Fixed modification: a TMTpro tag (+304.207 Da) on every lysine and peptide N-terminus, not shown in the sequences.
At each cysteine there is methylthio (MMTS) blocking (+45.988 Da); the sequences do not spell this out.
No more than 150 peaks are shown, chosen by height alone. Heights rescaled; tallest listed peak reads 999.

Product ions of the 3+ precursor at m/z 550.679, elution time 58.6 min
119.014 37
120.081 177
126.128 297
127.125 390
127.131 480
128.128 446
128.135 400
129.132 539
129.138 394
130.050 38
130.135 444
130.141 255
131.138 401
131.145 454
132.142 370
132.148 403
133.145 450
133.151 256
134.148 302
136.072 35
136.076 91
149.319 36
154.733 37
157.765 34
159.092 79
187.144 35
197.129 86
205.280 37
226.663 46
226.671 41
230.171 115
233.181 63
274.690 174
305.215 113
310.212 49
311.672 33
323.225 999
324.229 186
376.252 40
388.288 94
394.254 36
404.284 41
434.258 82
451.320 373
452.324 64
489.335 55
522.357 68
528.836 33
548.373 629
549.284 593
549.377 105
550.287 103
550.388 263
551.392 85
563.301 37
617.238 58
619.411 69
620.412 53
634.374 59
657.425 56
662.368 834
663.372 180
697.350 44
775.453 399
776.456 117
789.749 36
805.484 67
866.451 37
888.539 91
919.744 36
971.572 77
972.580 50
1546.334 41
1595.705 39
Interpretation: EDIILTLPK 0.99
PTMs: only the fixed ones
Chemical formula: C64[13C]14H134N12[15N]4O21
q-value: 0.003
Organism: Homo sapiens
Precursor neutral mass: 1649.015 Da
Termini: one end was not made by the enzyme
Order not shown by the fragments: D2-I3, T6-L7
Assigned peaks: 662.368: b3; 548.373: y2; 129.132: reporter ion; 127.131: reporter ion; 131.145: reporter ion; 133.145: reporter ion; 128.128: reporter ion; 130.135: reporter ion; 132.148: reporter ion; 131.138: reporter ion; 128.135: reporter ion; 775.453: b4; 129.138: reporter ion; 127.125: reporter ion; 451.320: y1; 132.142: reporter ion; 134.148: reporter ion; 126.128: reporter ion; 133.151: reporter ion; 130.141: reporter ion; 663.372: b3 M+1; 274.690: y2 2+; 776.456: b4 M+1; 305.215: whole tag; 549.377: y2 M+1; 888.539: b5; 434.258: b1; 971.572: b6-H2O; 452.324: y1 M+1; 634.374: a3; 972.580: b6-H2O M+1

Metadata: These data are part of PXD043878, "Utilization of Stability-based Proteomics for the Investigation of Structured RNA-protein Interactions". Taxon: Homo sapiens. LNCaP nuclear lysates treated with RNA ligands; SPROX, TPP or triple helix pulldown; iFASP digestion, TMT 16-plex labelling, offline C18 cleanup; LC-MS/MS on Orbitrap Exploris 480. Digestion protease: trypsin. Fragmentation: HCD; instrument: Orbitrap Exploris 480.